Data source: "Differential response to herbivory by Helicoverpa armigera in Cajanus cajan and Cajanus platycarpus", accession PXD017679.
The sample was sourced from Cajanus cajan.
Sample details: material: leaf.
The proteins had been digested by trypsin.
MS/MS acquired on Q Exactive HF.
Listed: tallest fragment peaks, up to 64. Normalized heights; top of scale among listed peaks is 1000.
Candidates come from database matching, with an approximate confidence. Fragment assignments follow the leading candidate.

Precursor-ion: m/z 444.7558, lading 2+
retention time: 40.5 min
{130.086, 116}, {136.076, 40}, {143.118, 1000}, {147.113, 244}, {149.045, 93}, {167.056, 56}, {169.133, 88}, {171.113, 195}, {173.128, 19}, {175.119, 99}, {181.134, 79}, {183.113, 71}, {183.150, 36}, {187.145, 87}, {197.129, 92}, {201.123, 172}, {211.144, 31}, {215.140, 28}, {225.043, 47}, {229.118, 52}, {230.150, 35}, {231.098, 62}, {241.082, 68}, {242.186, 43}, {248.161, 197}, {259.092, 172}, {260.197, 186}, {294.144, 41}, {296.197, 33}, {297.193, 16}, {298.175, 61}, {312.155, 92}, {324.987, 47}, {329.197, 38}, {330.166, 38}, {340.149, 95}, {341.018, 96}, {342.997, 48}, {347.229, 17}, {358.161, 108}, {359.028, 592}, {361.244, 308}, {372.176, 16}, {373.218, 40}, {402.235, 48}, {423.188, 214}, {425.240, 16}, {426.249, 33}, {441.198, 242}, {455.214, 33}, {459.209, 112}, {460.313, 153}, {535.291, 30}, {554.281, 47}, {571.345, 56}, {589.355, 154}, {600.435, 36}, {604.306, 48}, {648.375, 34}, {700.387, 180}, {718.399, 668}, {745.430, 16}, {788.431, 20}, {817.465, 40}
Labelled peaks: 147.113 (y(1) +K), 260.197 (y(2) +L), 361.244 (y(3) +T), 460.313 (y(4) +V), 589.355 (y(5) +E), 718.399 (y(6) +E), 817.465 (y(7) +V), 171.113 (b(2) +AV), 130.086 (y(1)-NH3), 242.186 (y(2)-H2O), 571.345 (y(5)-H2O), 700.387 (y(6)-H2O), 143.118 (a(2)), 173.128 (int VT-CO), 183.113 (int VT-H2O), 187.145 (int TL-CO), 197.129 (int TL-H2O), 201.123 (int VT), 215.140 (int TL), 229.118 (int VE), 231.098 (int EE-CO), 241.082 (int EE-H2O), 259.092 (int EE), 312.155 (int EVT-H2O), 330.166 (int EVT), 340.149 (int VEE-H2O), 358.161 (int VEE), 459.209 (int EEVT)
Peptide candidates:
1. AVEEVTLK | 99%
Chemical formula: C39H69N9O14
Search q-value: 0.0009
Protein: Complex III subunit II (KK1_023842, A0A151TKF1)
Location: 490-497
Precursor neutral mass: 887.497 Da
Residues the ladder does not order: none